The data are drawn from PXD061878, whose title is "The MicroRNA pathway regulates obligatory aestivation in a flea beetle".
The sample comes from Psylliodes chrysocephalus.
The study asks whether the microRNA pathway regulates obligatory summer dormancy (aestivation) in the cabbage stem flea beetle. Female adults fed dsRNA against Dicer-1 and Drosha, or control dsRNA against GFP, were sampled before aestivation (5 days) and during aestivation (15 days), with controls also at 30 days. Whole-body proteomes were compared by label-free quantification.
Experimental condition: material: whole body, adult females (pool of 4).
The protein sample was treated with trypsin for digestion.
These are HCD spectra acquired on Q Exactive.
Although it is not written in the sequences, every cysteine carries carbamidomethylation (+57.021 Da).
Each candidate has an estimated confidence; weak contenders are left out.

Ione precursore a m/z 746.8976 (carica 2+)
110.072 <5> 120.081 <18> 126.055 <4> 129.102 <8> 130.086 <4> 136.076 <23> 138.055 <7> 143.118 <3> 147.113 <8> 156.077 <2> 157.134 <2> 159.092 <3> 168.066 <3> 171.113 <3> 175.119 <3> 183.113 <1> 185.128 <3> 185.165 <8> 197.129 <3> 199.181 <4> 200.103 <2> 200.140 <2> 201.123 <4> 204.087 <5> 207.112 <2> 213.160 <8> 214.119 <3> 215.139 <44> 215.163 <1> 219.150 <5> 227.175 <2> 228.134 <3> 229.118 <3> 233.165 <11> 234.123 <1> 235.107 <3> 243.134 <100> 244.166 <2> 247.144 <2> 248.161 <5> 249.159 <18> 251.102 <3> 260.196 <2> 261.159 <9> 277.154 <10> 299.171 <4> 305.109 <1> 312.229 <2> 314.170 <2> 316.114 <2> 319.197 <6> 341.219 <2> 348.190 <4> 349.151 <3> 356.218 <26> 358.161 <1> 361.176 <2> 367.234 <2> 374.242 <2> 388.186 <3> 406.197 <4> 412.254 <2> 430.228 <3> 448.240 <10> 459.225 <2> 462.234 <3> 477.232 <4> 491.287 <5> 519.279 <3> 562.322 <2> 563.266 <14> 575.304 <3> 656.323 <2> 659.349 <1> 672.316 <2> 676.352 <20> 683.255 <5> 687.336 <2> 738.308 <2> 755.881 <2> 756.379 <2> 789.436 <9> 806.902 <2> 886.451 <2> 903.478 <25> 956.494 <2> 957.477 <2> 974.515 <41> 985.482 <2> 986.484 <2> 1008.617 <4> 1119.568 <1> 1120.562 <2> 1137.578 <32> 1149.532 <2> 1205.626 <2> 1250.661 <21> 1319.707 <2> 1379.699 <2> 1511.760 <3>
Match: LELYANLLDEATK
Match confidence: very strong
Elemental formula: C67H109N15O23 | Mass error: -1.0 ppm | Intensity explained: 73% | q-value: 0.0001 | Protein's organism: Psylliodes chrysocephalus | Precursor neutral mass: 1491.781 Da | Order not fixed by the main ion series: none
Marked peaks:
y1-H2O: 129.102
y1-NH3: 130.086
immonium Y: 136.076
y1: 147.113
internal LL-CO: 199.181
internal NL-CO: 200.140
internal LD-CO: 201.123
internal YA-CO: 207.112
a2: 215.139
internal LL: 227.175
internal NL: 228.134
internal LD: 229.118
internal YA: 235.107
b2: 243.134
y2: 248.161
internal LY-CO: 249.159
internal LY: 277.154
internal ANL: 299.171
internal DEA: 316.114
y3: 319.197
internal NLL: 341.219
internal LYA: 348.190
internal YAN: 349.151
b3: 356.218
internal LDE: 358.161
internal ELY-H2O: 388.186
internal ELY: 406.197
internal ANLL: 412.254
y4-H2O: 430.228
y4: 448.240
internal LYAN: 462.234
internal ELYA: 477.232
a4: 491.287
b4: 519.279
y5: 563.266
y6: 676.352
b6-NH3: 687.336
y7: 789.436
y8-NH3: 886.451
y8: 903.478
y9: 974.515
y10-H2O: 1119.568
y10: 1137.578
y11: 1250.661
y12: 1379.699